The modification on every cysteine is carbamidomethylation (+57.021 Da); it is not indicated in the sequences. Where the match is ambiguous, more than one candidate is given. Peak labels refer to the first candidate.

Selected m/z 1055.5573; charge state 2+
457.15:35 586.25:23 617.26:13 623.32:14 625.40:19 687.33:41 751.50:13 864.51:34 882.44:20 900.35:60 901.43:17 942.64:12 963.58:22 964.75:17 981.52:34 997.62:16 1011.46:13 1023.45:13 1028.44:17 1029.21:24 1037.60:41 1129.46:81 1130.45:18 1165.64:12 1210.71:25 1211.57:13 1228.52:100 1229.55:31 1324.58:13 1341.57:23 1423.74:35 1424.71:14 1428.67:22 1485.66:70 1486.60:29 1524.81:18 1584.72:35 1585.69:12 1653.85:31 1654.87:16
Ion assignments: y3 at 457.15 | y4 at 586.25 | b6 at 625.40 | y5 at 687.33 | b8-H2O at 751.50 | b9-H2O at 864.51 | b9 at 882.44 | y7 at 900.35 | y7 M+1 at 901.43 | y17(2+) at 942.64 | b10-H2O at 963.58 | b10-H2O M+1 at 964.75 | b10 at 981.52 | y8-NH3 at 1011.46 | y8 at 1028.44 | y9 at 1129.46 | y9 M+1 at 1130.45 | b12 at 1210.71 | b12 M+1 at 1211.57 | y10 at 1228.52 | y10 M+1 at 1229.55 | y11-NH3 or b13 at 1324.58 | y11 at 1341.57 | b14 at 1423.74 | b14 M+1 at 1424.71 | y12 at 1428.67 | y13 at 1485.66 | y13 M+1 at 1486.60 | b15 at 1524.81 | y14 at 1584.72 | y14 M+1 at 1585.69 | b16 at 1653.85 | b16 M+1 at 1654.87
Potential peptides: {"ILEGIVGSIVTQNVTEYM(ox)K": 0.99}
Chemical formula: C93H156N22O31S
Cleavages seen: 12 of 18
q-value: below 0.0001
Order taken from the database: E3-I5, N13-V14, Y17-K19

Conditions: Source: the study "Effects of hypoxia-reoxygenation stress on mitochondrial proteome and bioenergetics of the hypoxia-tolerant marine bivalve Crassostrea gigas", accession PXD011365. The sample originates from Magallana gigas. Recorded for this sample: material: gill mitochondria; extract: phosphoprotein-enriched mitochondrial proteins. The proteins underwent trypsin digestion. MS2 resolution: low (0.5 m/z tolerance).